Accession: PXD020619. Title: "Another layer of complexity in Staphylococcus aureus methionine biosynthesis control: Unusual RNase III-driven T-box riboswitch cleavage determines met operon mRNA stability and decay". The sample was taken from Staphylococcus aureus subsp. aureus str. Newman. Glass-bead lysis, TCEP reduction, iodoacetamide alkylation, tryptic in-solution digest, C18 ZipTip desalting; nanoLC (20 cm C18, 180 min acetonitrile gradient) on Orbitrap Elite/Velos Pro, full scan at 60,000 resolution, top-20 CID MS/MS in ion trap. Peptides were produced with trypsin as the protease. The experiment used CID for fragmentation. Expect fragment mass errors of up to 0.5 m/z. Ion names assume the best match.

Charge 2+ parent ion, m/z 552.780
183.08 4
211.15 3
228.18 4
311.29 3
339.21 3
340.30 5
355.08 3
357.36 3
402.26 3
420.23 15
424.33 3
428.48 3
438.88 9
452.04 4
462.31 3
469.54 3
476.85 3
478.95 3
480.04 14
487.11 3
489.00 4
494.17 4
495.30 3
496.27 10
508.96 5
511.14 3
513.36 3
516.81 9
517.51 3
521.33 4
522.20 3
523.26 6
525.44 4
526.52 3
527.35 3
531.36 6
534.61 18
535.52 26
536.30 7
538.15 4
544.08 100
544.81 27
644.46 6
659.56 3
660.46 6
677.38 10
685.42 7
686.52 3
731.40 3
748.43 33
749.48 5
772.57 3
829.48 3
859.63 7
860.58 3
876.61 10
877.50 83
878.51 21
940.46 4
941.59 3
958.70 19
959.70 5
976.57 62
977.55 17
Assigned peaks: 211.15: b2-NH3, 228.18: b2, 340.30: b3-NH3, 357.36: b3, 402.26: y4-H2O, 420.23: y4, 480.04: b9^2 or y9-H2O^2, 531.36: y5-H2O, 544.08: precursor-H2O^2, 677.38: y6, 685.42: b6, 686.52: b6+i, 731.40: y7-NH3, 748.43: y7, 749.48: y7+i, 829.48: b8, 877.50: y8, 878.51: y8+i, 940.46: b9-H2O, 976.57: y9, 977.55: y9+i
First choice: KVEAQEGSEK (prob. 99%)
Modifications: none
Molecular formula: C45H77N13O19
Calculated mass: 1103.5459 Da
Share of listed intensity explained: 61%
Cleavages seen: 6 of 9
From protein: Small ribosomal subunit protein uS19 (rpsS, A6QJ88)
Measured neutral mass: 1103.545 Da
Stretches of unproven order: Q5-E6, G7-S8, E9-K10